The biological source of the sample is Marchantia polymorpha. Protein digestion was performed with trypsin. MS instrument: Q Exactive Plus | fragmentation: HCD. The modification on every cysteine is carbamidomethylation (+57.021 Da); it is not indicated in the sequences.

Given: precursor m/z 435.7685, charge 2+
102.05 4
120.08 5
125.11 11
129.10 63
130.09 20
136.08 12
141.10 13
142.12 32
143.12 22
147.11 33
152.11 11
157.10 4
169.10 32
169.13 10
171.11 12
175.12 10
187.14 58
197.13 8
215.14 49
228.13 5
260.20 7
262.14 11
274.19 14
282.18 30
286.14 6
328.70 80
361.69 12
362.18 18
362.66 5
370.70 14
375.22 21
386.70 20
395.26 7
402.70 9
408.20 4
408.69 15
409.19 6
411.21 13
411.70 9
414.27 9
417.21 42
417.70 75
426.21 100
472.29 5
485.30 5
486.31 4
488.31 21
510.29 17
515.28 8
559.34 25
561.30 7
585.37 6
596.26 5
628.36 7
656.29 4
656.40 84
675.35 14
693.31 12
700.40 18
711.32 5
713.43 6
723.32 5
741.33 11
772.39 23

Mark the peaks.
y1	147.11
y2	262.14
y3	375.22
y4	488.31
y5	559.34
y6	656.40
y6++	328.70
b2	215.14
y1-H2O	129.10
y1-NH3	130.09
b2-H2O	197.13
a2	187.14
int(PAI)	282.18
int(PAIL)	395.26
int(PAILD)	510.29

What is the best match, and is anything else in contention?
* LTPAILDK, almost certain

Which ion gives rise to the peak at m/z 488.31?
The peak at m/z 488.31 is assigned to y4, which represents the last 4 residues (ILDK), charge 1+.

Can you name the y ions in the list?
y1, y2, y3, y4, y5 and y6.

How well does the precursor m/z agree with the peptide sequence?
Computed m/z 435.7684, giving +0.3 ppm error.

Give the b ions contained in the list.
b2.